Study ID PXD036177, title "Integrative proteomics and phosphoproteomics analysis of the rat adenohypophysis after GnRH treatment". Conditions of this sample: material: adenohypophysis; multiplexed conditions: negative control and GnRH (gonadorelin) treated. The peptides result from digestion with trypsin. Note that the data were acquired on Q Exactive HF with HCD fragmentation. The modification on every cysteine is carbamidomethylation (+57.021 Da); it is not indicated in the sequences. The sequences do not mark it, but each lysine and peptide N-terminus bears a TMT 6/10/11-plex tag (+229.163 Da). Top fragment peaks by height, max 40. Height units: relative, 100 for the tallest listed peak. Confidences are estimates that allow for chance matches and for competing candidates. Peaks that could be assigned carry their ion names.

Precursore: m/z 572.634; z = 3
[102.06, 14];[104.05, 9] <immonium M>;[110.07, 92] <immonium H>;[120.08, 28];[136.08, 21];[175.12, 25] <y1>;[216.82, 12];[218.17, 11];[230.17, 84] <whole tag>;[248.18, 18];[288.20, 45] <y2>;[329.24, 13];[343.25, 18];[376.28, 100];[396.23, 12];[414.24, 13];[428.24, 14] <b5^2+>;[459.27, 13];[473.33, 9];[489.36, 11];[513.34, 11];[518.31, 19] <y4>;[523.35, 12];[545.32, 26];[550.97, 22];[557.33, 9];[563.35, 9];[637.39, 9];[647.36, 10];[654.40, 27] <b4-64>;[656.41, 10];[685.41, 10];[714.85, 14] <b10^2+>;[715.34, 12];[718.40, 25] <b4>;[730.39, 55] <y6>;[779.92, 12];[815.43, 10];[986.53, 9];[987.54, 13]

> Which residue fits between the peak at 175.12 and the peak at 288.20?
A gap of 113.08 fits leucine or isoleucine (L/I), residue mass 113.08.

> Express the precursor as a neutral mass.
Using (m/z − 1.00728) × 3, the mass is 1714.880 Da.

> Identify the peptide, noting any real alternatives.
M[+15.9949]LIDHMPDVMIR, 0.98

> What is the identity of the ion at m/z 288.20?
The ion y2 gives the peak at m/z 288.20; it corresponds to the last 2 residues (IR), charge 1+.